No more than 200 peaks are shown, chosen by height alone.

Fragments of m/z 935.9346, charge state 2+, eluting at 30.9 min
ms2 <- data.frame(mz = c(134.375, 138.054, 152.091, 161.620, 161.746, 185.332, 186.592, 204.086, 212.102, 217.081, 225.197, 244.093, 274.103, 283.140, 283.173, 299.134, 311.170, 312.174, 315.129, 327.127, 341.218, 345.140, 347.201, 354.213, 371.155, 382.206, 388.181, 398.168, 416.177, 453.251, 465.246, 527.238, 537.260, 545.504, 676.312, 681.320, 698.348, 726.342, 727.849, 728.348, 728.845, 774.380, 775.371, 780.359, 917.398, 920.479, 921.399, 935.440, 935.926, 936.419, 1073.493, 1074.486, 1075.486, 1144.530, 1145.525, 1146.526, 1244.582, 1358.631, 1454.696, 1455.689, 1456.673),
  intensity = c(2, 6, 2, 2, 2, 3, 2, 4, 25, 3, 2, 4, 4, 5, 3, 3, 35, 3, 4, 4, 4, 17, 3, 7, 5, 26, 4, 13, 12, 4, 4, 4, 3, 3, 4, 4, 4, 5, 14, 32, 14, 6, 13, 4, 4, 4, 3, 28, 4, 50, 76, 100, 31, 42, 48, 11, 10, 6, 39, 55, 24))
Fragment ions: 212.102 (int. PN); 217.081 (b2); 244.093 (int. DGA); 274.103 (b3); 283.140 (int. APN); 311.170 (int. PNV); 312.174 (int. PNV iso1); 315.129 (int. DGAA); 327.127 (b4-H2O); 345.140 (b4); 371.155 (int. APSD); 382.206 (int. APNV); 388.181 (a5); 398.168 (b5-H2O); 416.177 (b5); 676.312 (y8); 698.348 (a8); 726.342 (b8); 728.348 (y16 2+); 728.845 (y16 2+ iso1); 775.371 (y9); 780.359 (b9-NH3); 935.926 (precursor 2+); 1074.486 (y12); 1075.486 (y12 iso1); 1145.525 (y13); 1146.526 (y13 iso1); 1244.582 (y14); 1358.631 (y15); 1455.689 (y16)
ID: TDGAAPNVAPSDVGGGGGTN(+0.98)R
Match confidence: 80%
Also possible: something unlisted (confidence 20%)

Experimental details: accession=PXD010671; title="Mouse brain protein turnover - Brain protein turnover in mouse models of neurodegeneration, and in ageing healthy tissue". In terms of species, the sample is from Mus musculus. Sample conditions: medium: heavy lysine (13C6-lysine) diet. Proteins were digested with trypsin. Setup: Q Exactive, HCD.